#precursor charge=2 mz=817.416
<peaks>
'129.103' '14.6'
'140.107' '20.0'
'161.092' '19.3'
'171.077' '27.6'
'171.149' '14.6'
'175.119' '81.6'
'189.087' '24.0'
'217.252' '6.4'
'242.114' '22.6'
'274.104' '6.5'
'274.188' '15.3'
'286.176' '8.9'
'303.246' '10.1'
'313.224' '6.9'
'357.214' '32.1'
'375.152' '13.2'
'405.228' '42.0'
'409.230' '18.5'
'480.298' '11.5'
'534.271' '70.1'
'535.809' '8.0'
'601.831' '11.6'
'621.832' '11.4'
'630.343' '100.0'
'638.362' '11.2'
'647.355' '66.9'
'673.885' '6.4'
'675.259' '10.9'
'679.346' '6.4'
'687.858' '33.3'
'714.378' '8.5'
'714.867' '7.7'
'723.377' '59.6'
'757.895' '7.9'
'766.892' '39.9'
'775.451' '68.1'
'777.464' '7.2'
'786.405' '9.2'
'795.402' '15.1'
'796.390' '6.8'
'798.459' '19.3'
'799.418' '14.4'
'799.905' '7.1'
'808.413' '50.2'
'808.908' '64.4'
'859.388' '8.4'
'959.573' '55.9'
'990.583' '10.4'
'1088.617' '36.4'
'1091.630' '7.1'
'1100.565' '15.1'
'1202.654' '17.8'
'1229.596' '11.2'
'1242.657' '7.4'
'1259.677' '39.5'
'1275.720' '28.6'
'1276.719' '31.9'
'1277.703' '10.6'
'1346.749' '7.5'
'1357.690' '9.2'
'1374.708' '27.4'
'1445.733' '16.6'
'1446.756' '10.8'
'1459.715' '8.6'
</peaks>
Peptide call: TSADGNEK(prop)KIEMVR
Certainty: 90%
Alternatives: nothing close
PTMs: propionylation on K8
Backbone bonds with an ion: 13 of 13
Species: Homo sapiens
Measured neutral mass: 1632.817 Da
Stretches of unproven order: none
Interpreted peaks: y10++ at 630.343; y1 at 175.119; y4 at 534.271; y6 at 775.451; y5 at 647.355; p-NH3++ at 808.908; y12++ at 723.377; y7 at 959.573; p-H2O++ at 808.413; y3 at 405.228; y13++ at 766.892; y10 at 1259.677; y8 at 1088.617; y11++ at 687.858; b2-H2O at 171.077; y11 at 1374.708; b2 at 189.087; b3-H2O at 242.114; a2 at 161.092; y9 at 1202.654; y12 at 1445.733; y2 at 274.188; b10 at 1100.565; b4 at 375.152; y9++ at 601.831; y10-NH3++ at 621.832; b11 at 1229.596; b7 at 675.259; y11-NH3 at 1357.690; b13 at 1459.715; y12-H2O++ at 714.378; b8 at 859.388; y8-H2O++ at 535.809; y13-H2O++ at 757.895; y12-NH3++ at 714.867; y10-NH3 at 1242.657; internal K(prop)K at 313.224; internal SAD at 274.104; y11-NH3++ at 679.346

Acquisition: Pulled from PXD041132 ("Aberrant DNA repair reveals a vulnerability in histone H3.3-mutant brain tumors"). The sample under study is from Homo sapiens. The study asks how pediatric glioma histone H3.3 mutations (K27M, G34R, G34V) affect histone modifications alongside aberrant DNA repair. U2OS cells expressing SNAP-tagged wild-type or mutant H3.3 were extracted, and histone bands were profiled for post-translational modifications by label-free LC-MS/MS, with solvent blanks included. Sample details: strain: U2OS; material: cells (histone gel bands from total extract). Digest: trypsin. Which instrument and fragmentation? Q Exactive HF and HCD.